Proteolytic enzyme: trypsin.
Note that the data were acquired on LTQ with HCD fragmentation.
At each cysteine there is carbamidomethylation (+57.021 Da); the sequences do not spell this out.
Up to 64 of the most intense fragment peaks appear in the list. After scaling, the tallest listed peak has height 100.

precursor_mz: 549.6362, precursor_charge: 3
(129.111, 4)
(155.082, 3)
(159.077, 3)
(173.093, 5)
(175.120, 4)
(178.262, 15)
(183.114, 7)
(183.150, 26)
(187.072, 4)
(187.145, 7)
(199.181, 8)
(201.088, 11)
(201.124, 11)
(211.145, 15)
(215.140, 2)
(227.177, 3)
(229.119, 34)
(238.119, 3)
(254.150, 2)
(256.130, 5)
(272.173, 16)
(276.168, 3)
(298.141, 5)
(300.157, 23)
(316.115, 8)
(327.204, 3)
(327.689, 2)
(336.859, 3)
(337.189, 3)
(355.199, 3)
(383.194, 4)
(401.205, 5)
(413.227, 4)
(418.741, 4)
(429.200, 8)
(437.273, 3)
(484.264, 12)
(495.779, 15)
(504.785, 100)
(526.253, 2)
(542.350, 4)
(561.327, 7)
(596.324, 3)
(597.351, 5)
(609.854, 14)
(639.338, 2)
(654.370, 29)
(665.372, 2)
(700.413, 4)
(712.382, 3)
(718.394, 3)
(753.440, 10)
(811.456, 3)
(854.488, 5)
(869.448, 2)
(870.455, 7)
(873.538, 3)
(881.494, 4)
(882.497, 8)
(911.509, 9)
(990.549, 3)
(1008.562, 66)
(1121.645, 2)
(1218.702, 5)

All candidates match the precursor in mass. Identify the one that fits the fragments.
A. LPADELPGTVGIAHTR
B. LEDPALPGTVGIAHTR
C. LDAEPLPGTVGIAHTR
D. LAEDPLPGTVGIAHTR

Option: C; peptide: LDAEPLPGTVGIAHTR.

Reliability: 0.99
Fragment assignments:
mz,ion
155.082,internal PG
159.077,internal GT
173.093,internal AE-CO
175.120,y1
183.150,internal PL-CO
187.072,internal DA
201.088,internal AE
201.124,a2
211.145,internal PL
229.119,b2
238.119,internal PGT-H2O
256.130,internal PGT
276.168,y2
298.141,internal AEP
300.157,b3
316.115,internal DAE
327.689,y6++
355.199,internal PGTV
401.205,a4
413.227,y3
418.741,y8-H2O++
429.200,b4
484.264,y4
495.779,y10-H2O++
504.785,y10++
526.253,b5
561.327,y11++
597.351,y5
609.854,y12++
639.338,b6
654.370,y6
665.372,y13-H2O++
753.440,y7
854.488,y8
911.509,y9
990.549,y10-H2O
1008.562,y10
1121.645,y11
1218.702,y12